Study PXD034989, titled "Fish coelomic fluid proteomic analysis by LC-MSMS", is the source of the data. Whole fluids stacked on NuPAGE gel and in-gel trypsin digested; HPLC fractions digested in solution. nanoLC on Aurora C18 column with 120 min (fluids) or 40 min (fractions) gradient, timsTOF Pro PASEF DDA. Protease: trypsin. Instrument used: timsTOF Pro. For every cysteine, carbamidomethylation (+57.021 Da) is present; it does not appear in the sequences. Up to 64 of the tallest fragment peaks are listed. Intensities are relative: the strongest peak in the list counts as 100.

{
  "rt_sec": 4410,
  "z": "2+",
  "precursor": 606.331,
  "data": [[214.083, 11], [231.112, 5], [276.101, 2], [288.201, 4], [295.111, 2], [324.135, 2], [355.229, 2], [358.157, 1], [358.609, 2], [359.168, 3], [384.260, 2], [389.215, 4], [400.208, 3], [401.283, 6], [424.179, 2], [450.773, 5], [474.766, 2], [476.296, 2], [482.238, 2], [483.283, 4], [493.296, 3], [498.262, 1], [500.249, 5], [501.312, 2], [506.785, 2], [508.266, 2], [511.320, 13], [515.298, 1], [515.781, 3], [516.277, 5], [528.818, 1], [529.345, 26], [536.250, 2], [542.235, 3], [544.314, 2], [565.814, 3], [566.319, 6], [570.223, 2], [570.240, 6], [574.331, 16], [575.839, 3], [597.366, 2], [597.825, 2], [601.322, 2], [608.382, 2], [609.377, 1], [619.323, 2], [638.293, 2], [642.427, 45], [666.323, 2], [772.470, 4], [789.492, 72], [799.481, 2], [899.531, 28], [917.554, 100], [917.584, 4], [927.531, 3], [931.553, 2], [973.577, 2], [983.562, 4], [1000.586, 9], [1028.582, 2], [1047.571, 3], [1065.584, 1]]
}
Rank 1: FM[Oxidation]QFIQLLR
Certainty: near certain
PTMs: oxidation on M2 | Molecular formula: C57H90N14O13S | Calculated mass: 1210.6533 Da | Share of listed intensity explained: 68% | Measured neutral mass: 1210.647 Da
Fragment assignments:
  231.112 b2-CH4SO
  276.101 int M[Oxidation]Q
  288.201 y2
  295.111 b2
  359.168 b3-CH4SO
  384.260 y3-NH3
  389.215 int QFI
  401.283 y3
  450.773 y7-NH3^2
  529.345 y4
  536.250 int M[Oxidation]QFI
  570.240 b4
  574.331 precursor-CH4SO^2
  597.825 precursor-NH3^2
  619.323 b5-CH4SO
  642.427 y5
  772.470 y6-NH3
  789.492 y6
  917.554 y7
  1000.586 y8-CH4SO
  1047.571 y8-NH3